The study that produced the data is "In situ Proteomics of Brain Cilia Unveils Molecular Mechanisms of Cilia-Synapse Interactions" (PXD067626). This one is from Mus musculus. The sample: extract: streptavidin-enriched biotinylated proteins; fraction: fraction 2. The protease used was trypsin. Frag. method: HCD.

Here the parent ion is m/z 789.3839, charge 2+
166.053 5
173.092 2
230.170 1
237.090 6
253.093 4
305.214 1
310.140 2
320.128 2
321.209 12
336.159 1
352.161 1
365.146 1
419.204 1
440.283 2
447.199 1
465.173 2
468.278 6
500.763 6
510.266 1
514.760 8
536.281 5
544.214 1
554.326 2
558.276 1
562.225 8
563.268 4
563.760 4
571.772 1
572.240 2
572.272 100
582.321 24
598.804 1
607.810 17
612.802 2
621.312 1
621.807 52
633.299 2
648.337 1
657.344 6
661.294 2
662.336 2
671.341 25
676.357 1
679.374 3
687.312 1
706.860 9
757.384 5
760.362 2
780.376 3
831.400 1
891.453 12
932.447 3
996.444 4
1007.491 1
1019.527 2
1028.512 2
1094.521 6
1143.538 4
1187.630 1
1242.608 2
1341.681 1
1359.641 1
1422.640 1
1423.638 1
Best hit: [TMTpro]-YNPPDHDVVAM[Oxidation]
Confidence: 99%
Mods: a TMTpro tag on the N-terminus and oxidation on M11 | Molecular formula: C63[13C]7H105N15[15N]2O22S | Theoretical neutral mass: 1576.7516 Da | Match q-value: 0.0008 | From protein: Bromodomain-containing protein 2 (Brd2, Q7JJ13) | Organism: Mus musculus | Order not shown by the fragments: P4-D5
Peaks accounted for: 166.053 y1, 173.092 y2-CH4SO, 237.090 y2, 253.093 int. DH, 305.214 whole tag, 310.140 int. PPD, 336.159 y3, 352.161 int. HDV, 440.283 a1, 447.199 int. PPDH, 465.173 int. PDHD, 468.278 b1, 514.760 b6 2+, 554.326 a2, 562.225 int. PPDHD, 563.268 b7-H2O 2+, 563.760 b7-NH3 2+, 572.272 b7 2+, 582.321 b2, 612.802 b8-H2O 2+, 621.807 b8 2+, 661.294 int. PPDHDV, 671.341 b9 2+, 679.374 b3, 687.312 y6, 706.860 b10 2+, 757.384 prec-CH4SO 2+, 780.376 prec-H2O 2+, 891.453 b5, 932.447 y9-CH4SO, 996.444 y9, 1028.512 b6, 1143.538 b7, 1242.608 b8, 1341.681 b9